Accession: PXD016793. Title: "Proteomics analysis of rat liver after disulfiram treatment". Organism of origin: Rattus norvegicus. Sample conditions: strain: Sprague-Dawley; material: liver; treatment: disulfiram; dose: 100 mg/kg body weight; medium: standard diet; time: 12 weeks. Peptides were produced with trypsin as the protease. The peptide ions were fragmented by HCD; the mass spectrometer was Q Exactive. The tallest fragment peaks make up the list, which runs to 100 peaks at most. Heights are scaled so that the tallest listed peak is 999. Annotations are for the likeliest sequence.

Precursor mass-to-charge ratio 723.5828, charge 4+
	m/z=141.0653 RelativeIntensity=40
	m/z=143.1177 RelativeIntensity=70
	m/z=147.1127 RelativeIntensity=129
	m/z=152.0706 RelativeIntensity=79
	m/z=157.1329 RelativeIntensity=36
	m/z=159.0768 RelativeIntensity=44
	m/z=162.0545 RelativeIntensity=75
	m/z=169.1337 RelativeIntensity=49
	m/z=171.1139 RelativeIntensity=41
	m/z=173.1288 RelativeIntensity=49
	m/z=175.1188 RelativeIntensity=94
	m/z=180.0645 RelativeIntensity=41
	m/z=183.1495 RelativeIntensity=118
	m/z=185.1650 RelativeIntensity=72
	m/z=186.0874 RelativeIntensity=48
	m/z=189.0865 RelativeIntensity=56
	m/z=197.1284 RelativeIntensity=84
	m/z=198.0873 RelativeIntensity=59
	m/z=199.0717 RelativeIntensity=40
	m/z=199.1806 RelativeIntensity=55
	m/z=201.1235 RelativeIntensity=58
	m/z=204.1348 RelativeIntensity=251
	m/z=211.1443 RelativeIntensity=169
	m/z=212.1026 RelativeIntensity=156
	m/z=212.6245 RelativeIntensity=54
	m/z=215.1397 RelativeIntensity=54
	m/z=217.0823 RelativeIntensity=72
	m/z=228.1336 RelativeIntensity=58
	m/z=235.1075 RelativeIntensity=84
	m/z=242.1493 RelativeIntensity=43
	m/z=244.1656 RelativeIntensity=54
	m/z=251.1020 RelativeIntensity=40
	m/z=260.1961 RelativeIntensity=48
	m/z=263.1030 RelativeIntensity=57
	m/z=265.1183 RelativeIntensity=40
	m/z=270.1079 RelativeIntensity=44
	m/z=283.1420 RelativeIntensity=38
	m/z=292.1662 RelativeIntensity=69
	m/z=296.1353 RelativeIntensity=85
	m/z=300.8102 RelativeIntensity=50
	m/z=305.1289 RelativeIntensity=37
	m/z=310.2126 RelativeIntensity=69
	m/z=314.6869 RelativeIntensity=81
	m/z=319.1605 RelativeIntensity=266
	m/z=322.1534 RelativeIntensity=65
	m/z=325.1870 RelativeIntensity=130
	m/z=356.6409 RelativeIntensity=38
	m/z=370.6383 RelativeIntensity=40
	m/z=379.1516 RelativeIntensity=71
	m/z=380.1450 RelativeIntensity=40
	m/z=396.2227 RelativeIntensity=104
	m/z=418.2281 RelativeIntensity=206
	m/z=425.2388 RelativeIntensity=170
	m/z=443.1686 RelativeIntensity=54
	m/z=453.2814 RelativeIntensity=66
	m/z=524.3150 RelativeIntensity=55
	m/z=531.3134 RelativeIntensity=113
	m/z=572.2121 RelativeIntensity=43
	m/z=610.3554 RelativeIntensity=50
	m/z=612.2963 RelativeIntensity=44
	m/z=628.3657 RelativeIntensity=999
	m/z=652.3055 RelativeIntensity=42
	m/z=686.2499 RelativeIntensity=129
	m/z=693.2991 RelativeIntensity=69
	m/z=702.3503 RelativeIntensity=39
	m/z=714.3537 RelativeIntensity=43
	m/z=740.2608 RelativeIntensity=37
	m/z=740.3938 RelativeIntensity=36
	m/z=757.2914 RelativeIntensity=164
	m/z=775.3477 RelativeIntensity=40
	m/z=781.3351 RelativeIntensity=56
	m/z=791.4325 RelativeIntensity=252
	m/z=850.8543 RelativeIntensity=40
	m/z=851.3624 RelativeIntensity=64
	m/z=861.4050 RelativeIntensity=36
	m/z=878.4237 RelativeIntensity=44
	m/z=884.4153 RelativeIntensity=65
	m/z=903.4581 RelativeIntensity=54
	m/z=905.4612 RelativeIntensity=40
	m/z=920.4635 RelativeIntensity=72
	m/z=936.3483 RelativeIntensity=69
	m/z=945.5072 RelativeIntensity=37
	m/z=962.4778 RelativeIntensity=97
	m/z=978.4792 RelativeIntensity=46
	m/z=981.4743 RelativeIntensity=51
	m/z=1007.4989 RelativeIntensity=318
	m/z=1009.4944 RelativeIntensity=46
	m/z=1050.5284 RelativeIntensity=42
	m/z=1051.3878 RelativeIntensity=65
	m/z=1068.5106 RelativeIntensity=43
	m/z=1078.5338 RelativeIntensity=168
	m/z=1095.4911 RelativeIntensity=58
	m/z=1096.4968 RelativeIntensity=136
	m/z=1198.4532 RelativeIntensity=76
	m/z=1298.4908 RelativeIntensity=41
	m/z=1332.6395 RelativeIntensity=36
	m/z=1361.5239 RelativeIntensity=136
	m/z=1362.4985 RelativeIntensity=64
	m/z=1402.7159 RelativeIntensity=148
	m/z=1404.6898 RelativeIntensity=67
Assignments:
147.1127	y1 +K
204.1348	y2 +G
319.1605	y3 +D
418.2281	y4 +V
531.3134	y5 +L
628.3657	y6 +P
314.6869	y6^2
791.4325	y7 +Y
396.2227	y7^2
920.4635	y8 +E
1007.4989	y9 +S
1078.5338	y10 +A
1402.7159	y13 +PNL
978.4792	y17^2
159.0768	b2 +GT
296.1353	b3 +H
936.3483	b8
1051.3878	b9 +D
1198.4532	b10 +F
1361.5239	b11 +Y
850.8543	b14^2 +KPN
610.3554	y6-18
903.4581	y8-17
141.0653	b2-18
183.1495	int. PL-28
186.0874	int. NA
189.0865	int. SE-28
199.0717	int. SE-18
211.1443	int. PL
212.1026	int. PN
217.0823	int. SE
228.1336	int. NL
235.1075	int. AY
263.1030	int. DF
292.1662	int. YK
310.2126	int. PLV
325.1870	int. PNL
380.1450	int. SEY
425.2388	int. PLVD
453.2814	int. KPNL
612.2963	int. PNLASE
851.3624	b14^2 13C
Ranked matches:
  GTHM(diox)ENAYDFYKPNLASEYPLVDGK: 0.85
  something unlisted: 0.15
Mods: dioxidation on M4
Elemental formula: C129H187N31O43S
Calculated monoisotopic mass: 2890.3120 Da
Matched intensity: 62%
Source protein: Hydroxymethylglutaryl-CoA synthase, mitochondrial (Hmgcs2, P22791)
Species: Rattus norvegicus
Residues whose order the peaks leave open: G1-T2, M4-Y8, P13-N14